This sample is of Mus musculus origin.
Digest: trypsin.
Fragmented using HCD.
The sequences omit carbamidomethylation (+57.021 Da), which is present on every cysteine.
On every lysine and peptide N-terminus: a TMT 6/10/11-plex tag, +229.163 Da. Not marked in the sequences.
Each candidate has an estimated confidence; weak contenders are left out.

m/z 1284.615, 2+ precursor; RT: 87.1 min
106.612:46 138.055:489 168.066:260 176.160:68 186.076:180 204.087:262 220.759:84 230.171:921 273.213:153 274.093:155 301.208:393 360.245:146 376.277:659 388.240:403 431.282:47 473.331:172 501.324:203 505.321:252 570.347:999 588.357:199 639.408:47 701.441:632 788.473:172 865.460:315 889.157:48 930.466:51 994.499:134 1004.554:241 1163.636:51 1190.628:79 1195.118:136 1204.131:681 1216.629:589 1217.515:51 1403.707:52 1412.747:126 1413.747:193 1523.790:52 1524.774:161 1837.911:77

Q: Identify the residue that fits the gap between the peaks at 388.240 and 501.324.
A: Subtraction gives 113.084, which matches the residue mass of leucine or isoleucine (L/I) (113.084).

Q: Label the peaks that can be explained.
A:
intact tag 230.17
a1 273.21
b1 301.21
a2 360.25
y1 376.28
b2 388.24
a3 473.33
b3 501.32
y2 505.32
b4-H3PO4 570.35
y4 701.44
y5 788.47
y7 1004.55
y9 1216.63
y11 1412.75
y11 M+1 1413.75
y12-H2O 1523.79
y12-NH3 1524.77

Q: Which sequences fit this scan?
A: {"ASLS[Phospho]PM[Oxidation]DEPVPDSESPVEK": 0.99}

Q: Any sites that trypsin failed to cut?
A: Zero missed sites.

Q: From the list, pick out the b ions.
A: b1, b2 and b3.